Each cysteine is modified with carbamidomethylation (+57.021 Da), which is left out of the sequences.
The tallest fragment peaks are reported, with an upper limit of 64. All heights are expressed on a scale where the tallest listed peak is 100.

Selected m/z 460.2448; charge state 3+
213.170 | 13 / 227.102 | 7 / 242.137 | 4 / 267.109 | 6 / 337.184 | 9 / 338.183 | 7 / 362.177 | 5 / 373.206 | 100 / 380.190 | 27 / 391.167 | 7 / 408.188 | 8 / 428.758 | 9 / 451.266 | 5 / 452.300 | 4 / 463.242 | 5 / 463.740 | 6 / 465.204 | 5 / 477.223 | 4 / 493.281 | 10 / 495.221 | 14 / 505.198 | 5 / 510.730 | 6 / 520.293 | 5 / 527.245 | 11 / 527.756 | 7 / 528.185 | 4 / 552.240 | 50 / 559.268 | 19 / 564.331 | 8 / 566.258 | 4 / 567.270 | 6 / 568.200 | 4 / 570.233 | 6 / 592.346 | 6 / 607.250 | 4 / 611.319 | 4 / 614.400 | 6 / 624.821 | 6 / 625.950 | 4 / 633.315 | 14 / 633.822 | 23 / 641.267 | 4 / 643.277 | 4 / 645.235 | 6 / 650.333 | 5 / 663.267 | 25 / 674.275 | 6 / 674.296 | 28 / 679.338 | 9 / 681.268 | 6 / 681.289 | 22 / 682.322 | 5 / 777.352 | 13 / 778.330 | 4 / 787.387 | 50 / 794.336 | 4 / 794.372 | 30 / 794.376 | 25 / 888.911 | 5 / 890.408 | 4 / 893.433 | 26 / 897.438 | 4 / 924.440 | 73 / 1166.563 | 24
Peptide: IVIEHLDADPEK, 99%
Mods: none
Chemical formula: C61H99N15O21
Calculated monoisotopic mass: 1377.7140 Da
Intensity explained: 44%
Bonds covered: 8 of 11
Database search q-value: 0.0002
From protein: Acyl carrier protein (acpP, B8GVP4)
Taxon: Caulobacter vibrioides
Neutral mass: 1377.713 Da
Peak assignments: 373.206 y(3); 559.268 y(5); 674.296 y(6); 787.387 y(7); 924.440 y(8); 527.245 y(9)++; 1166.563 y(10); 633.315 y(11)++; 592.346 b(5); 380.190 int IEH; 495.221 int EHLD

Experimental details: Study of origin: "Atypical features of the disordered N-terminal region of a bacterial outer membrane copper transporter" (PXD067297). Sample from Caulobacter vibrioides NA1000. Experimental condition: strain: NA1000; medium: PYE. Digestion protease: trypsin. Note that the instrument was timsTOF Pro.